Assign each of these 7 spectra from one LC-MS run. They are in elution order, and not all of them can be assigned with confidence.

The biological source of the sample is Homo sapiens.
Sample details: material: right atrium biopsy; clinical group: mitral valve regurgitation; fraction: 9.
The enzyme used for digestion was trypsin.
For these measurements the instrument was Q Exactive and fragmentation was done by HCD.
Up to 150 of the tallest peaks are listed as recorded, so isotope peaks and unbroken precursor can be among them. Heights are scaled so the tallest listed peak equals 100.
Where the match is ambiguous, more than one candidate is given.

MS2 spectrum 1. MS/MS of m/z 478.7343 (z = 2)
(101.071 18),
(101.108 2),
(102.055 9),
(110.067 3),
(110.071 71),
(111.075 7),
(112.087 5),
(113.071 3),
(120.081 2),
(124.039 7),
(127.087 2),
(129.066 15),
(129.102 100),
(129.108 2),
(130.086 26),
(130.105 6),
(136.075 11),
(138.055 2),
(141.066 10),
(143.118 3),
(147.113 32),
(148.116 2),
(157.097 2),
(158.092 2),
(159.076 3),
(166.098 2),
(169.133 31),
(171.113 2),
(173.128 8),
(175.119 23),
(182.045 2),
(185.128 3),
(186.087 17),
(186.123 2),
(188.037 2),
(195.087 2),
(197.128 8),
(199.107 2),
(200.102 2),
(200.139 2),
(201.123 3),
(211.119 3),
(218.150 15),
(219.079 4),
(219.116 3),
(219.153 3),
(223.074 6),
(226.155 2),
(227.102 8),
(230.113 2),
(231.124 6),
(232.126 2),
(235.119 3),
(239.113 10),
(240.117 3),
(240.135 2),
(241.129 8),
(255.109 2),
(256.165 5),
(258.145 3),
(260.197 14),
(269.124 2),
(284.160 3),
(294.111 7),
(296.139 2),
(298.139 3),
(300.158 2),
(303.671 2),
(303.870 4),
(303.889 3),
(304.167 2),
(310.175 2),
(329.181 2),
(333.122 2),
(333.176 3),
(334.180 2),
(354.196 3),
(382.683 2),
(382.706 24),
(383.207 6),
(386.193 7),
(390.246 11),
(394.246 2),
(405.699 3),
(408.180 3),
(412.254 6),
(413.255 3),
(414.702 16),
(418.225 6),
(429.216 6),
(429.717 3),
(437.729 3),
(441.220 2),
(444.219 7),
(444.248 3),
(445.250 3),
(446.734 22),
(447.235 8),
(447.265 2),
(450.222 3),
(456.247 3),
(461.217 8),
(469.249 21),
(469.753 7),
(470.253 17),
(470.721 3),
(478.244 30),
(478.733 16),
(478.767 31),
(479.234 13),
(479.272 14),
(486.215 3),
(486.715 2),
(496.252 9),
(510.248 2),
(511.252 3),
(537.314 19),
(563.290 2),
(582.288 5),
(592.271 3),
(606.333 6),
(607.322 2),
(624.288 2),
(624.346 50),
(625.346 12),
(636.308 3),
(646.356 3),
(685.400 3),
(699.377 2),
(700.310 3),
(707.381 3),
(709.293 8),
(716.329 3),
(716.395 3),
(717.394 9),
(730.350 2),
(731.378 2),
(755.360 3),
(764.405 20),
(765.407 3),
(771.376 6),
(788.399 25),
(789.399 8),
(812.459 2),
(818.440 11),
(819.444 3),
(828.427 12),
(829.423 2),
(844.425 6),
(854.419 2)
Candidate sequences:
* GAGM[Oxidation]SFSRK (0.95)
PTMs: oxidation on M4 | Elemental formula: C39H65N13O13S | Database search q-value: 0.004 | Measured neutral mass: 955.454 Da
Matched peaks: a2 at 101.071, imm K at 101.108, imm R-NH3 at 112.087, imm F at 120.081, b2 at 129.066, y1-H2O at 129.102, y1-NH3 at 130.086, y1-H2O 13C at 130.105, y1 at 147.113, y1 13C at 148.116, a3 at 158.092, b3 at 186.087, b4-CH4SO at 269.124, y5-H2O++ at 303.671, y5-NH3++ at 304.167, b4 at 333.122, y6-CH4SO++ at 354.196, y7-CH4SO++ at 382.706, y7-CH4SO++ 13C at 383.207, y6++ at 386.193, y3 at 390.246, y7-H2O++ at 405.699, y7++ at 414.702, y8-CH4SO++ at 418.225, y8-H2O++ at 441.220, p-CH4SO++ at 446.734, p-CH4SO++ 13C at 447.235, y8++ at 450.222, p++ at 478.733, p++ 13C at 479.234, y4 at 537.314, y5-H2O at 606.333, y5-NH3 at 607.322, y5 at 624.346, y5 13C at 625.346, y6-CH4SO at 707.381, y7-CH4SO at 764.405, y7-CH4SO 13C at 765.407, y6 at 771.376

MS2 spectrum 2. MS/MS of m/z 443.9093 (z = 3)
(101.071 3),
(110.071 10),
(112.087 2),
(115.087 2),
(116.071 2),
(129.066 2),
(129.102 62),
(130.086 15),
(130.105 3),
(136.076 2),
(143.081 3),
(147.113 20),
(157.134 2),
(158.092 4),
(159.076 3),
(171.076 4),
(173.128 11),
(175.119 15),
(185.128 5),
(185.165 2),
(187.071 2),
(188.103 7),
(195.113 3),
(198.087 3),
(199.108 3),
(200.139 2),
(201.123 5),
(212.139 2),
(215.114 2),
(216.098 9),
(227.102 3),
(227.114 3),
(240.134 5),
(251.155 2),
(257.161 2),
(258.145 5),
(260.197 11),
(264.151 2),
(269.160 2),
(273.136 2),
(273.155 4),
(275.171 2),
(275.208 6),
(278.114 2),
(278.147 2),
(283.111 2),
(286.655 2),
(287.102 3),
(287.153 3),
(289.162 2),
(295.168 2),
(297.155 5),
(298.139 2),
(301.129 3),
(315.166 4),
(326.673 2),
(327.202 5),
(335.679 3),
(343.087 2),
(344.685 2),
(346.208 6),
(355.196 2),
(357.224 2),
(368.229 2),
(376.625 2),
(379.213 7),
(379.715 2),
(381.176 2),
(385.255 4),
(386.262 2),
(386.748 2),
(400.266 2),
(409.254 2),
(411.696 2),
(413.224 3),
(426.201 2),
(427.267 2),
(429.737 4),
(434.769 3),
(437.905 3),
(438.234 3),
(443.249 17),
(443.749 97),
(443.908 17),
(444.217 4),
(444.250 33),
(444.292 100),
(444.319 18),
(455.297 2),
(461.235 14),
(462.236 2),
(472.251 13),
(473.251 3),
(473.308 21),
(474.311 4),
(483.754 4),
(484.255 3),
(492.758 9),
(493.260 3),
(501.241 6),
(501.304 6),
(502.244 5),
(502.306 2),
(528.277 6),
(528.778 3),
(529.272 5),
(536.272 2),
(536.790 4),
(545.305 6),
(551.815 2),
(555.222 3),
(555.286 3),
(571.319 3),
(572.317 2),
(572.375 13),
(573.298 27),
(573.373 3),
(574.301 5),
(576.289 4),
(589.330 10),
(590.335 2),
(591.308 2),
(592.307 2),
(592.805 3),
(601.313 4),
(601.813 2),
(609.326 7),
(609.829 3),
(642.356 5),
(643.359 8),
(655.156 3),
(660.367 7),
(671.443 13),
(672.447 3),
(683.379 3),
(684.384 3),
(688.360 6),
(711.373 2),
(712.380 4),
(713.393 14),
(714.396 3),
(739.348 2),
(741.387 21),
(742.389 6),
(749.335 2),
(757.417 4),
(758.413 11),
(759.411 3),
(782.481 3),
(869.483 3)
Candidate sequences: no peptide assigned
Measured neutral mass: 1328.706 Da

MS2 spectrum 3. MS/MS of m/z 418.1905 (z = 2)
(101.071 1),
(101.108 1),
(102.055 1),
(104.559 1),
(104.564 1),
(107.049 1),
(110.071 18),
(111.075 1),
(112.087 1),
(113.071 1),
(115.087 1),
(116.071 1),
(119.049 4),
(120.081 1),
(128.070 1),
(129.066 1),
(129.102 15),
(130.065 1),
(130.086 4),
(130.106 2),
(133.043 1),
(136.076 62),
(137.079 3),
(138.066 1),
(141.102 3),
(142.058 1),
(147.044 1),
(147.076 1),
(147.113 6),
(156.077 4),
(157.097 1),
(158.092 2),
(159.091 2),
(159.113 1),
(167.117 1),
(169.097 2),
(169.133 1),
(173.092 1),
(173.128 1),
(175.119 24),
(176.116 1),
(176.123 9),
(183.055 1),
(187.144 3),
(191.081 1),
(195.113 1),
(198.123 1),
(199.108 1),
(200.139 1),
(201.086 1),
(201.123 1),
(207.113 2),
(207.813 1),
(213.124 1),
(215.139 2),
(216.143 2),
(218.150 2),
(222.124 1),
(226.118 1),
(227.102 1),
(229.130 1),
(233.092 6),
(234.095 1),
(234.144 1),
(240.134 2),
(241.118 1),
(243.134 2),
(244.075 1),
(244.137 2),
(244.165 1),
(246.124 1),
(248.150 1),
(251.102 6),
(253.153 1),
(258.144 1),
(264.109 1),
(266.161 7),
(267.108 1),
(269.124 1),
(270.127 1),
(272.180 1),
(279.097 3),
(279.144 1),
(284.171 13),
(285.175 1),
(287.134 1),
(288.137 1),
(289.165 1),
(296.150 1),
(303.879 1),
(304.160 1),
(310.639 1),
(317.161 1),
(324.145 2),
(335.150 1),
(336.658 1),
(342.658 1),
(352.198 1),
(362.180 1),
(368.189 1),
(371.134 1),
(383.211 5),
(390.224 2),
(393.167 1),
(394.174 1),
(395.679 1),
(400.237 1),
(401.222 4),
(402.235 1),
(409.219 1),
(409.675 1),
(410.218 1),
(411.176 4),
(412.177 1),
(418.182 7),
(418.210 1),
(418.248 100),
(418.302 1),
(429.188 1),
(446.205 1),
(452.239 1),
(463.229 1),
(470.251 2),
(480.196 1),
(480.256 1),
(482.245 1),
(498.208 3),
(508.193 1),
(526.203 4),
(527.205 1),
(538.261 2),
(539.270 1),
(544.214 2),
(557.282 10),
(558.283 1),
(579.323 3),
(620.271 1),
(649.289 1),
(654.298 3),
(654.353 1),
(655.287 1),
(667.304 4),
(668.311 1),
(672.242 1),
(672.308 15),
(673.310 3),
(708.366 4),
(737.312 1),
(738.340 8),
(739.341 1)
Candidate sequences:
* YDSTHGR (0.30)
* none of these (0.70)
Measured neutral mass: 834.366 Da
Matched peaks: imm H at 110.071, imm H 13C at 111.075, imm R-NH3 at 112.087, imm Y at 136.076, imm Y 13C at 137.079, y1-NH3 at 158.092, y1 at 175.119, a2 at 251.102, b2 at 279.097, y5++ at 279.144, y6++ at 336.658, p-NH3++ at 409.675, y4-H2O at 452.239, y4 at 470.251, y5 at 557.282, y5 13C at 558.283, y6-H2O at 654.298, y6-NH3 at 655.287, y6 at 672.308, y6 13C at 673.310

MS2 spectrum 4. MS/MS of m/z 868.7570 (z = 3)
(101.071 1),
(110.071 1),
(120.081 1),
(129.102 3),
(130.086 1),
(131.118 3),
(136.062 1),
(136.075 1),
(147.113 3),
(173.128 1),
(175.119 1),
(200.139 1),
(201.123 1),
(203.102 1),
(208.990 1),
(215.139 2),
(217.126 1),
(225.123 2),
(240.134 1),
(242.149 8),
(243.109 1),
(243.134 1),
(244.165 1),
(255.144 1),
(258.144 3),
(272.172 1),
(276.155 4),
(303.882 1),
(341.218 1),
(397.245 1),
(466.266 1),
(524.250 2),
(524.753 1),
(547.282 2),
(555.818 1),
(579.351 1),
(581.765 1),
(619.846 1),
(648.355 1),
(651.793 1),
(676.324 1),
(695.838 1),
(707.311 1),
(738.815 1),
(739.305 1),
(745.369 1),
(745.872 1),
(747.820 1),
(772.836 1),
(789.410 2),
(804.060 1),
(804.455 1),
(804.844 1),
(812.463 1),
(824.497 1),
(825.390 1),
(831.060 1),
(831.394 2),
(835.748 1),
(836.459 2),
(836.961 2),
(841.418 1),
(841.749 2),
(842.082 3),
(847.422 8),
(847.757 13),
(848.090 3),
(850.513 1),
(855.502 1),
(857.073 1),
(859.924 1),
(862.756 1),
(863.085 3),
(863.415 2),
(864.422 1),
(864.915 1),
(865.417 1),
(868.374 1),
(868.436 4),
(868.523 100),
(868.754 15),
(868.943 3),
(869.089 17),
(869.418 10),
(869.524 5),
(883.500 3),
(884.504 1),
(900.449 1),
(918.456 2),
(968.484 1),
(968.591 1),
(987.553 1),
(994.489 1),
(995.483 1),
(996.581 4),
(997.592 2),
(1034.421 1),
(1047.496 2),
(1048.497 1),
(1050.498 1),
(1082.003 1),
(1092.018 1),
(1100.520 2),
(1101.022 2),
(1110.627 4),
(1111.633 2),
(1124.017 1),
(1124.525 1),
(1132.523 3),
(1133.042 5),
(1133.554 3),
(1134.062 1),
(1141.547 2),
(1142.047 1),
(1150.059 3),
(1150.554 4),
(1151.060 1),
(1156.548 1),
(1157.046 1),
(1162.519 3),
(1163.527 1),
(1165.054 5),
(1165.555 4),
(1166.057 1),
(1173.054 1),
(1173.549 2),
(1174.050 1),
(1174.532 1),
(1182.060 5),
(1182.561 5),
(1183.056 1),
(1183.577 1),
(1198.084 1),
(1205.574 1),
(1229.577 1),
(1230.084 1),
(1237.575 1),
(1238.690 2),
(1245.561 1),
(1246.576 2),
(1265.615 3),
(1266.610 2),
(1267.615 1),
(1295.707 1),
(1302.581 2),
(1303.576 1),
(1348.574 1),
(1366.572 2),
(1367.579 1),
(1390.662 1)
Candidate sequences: unidentified
Measured neutral mass: 2603.249 Da

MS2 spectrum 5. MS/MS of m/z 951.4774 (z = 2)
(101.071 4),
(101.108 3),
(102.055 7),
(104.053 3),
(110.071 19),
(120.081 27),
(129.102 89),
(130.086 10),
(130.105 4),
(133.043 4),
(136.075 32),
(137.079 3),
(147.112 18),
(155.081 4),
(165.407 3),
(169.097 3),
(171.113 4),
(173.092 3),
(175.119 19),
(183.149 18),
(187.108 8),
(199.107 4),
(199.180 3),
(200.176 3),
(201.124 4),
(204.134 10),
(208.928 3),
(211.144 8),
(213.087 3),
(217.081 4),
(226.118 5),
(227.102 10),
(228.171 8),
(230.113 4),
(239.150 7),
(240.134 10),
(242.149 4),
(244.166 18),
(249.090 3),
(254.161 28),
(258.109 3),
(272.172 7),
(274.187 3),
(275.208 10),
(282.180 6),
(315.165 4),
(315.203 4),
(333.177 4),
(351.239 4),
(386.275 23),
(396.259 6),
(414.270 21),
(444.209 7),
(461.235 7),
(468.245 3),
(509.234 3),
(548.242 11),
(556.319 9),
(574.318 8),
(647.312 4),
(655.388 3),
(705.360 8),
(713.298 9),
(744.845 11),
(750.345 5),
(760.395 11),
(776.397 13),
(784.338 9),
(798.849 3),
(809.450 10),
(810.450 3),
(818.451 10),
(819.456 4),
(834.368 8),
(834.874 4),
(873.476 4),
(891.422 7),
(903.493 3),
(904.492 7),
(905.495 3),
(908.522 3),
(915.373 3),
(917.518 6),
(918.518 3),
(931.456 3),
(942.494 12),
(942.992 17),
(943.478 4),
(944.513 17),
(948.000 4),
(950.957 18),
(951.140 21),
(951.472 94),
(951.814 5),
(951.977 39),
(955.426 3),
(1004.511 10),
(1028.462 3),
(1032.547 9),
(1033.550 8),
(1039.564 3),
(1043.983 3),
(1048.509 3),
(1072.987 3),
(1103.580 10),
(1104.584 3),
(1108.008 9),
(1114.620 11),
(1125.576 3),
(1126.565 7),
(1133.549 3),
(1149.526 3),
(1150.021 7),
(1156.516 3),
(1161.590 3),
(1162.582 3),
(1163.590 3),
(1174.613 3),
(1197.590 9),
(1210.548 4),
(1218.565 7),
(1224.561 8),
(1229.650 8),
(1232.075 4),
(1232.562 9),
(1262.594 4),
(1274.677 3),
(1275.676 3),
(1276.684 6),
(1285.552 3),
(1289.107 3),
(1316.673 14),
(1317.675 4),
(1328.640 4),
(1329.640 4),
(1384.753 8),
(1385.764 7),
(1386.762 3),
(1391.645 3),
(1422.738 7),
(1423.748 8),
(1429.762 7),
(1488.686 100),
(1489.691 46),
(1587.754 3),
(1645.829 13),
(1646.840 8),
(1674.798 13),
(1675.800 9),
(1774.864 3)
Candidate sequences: no confident match
Measured neutral mass: 1900.940 Da

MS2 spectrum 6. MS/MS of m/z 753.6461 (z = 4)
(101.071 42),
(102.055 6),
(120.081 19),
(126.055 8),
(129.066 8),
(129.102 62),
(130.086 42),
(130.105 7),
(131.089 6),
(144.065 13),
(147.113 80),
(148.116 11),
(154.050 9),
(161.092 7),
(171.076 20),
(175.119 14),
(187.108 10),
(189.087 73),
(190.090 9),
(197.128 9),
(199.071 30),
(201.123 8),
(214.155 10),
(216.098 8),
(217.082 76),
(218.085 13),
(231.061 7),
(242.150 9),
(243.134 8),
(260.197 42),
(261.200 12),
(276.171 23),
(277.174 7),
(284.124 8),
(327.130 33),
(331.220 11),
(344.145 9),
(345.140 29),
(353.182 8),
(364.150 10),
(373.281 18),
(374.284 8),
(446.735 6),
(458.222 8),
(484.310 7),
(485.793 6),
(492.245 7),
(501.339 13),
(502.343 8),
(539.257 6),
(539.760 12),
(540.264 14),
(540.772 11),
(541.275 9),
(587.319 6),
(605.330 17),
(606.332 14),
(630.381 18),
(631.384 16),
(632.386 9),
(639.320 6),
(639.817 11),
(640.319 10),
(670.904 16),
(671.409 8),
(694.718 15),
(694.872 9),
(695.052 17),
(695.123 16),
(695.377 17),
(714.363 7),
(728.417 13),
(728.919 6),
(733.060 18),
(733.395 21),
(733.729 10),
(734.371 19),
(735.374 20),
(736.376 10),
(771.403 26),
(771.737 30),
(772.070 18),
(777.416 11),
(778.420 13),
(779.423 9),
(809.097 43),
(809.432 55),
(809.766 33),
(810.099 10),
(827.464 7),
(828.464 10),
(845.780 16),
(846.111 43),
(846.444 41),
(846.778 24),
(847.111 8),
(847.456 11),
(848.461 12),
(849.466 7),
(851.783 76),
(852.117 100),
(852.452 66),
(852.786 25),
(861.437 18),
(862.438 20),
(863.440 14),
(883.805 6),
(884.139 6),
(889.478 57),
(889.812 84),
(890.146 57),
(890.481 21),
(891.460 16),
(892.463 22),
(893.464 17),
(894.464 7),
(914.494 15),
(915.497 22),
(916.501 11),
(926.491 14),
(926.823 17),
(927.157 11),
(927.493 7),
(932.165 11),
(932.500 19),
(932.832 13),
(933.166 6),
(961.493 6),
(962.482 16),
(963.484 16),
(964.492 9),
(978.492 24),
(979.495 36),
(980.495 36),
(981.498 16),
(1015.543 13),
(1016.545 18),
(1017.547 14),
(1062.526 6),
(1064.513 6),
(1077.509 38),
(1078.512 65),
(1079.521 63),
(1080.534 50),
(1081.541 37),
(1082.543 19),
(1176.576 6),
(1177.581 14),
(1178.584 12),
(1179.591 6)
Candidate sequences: unassigned
Measured neutral mass: 3010.555 Da
Some peaks fit a peptide that may have been co-isolated: SEFKLELDDVTSNM[Oxidation]EQIIK, 3+, precursor 752.37. Ions: y1 at 147.113, b2 at 217.082, y2 at 260.197, b3 at 364.150, y3 at 373.281, b4 at 492.245, y4 at 501.339, b5 at 605.330, y5 at 630.381, b6 at 734.371, y6 at 777.416, b7 at 847.456, y7 at 891.460, b8 at 962.482, y8 at 978.492, b9 at 1077.509, b10 at 1176.576

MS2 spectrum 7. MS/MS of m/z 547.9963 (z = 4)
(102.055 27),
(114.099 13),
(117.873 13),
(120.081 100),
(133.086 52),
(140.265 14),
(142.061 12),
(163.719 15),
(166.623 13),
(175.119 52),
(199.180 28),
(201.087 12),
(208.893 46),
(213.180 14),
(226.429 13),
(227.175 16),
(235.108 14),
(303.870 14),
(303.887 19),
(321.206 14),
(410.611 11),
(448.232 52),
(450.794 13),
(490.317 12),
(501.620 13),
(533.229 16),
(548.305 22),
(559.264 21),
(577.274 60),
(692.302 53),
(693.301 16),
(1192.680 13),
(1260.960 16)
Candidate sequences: no reliable match
Measured neutral mass: 2187.956 Da